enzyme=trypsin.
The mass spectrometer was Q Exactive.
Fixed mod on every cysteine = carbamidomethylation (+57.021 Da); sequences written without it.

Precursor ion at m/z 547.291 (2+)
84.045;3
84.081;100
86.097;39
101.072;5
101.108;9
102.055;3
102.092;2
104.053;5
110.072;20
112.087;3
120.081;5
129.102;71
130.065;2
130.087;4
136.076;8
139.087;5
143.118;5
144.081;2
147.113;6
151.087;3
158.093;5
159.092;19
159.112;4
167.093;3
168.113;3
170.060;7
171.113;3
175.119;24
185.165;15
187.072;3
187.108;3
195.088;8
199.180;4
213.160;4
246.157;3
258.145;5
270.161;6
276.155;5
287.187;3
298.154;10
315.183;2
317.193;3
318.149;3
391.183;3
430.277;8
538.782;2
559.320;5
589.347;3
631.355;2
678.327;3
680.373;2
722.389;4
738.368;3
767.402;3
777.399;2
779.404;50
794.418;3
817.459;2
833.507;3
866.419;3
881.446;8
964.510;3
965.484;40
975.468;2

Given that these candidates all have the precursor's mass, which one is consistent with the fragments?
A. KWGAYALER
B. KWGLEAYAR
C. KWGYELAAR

KWGYELAAR, option C. Ion matches (b and y): 5 for A, 6 for B and 10 for C.

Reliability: very high, 99%
Annotated peaks: 175.119 [y(1)], 246.157 [y(2)], 317.193 [y(3)], 430.277 [y(4)], 559.320 [y(5)], 722.389 [y(6)], 779.404 [y(7)], 965.484 [y(8)], 315.183 [b(2)], 777.399 [b(6)], 158.093 [y(1)-NH3], 298.154 [b(2)-NH3], 101.108 [a(1)], 287.187 [a(2)], 538.782 [prec-NH3++], 84.045 [Imm-E-H2O], 84.081 [Imm-K-NH3], 86.097 [Imm-L/I], 102.055 [Imm-E], 112.087 [Imm-R-NH3], 136.076 [Imm-Y], 159.092 [Imm-W]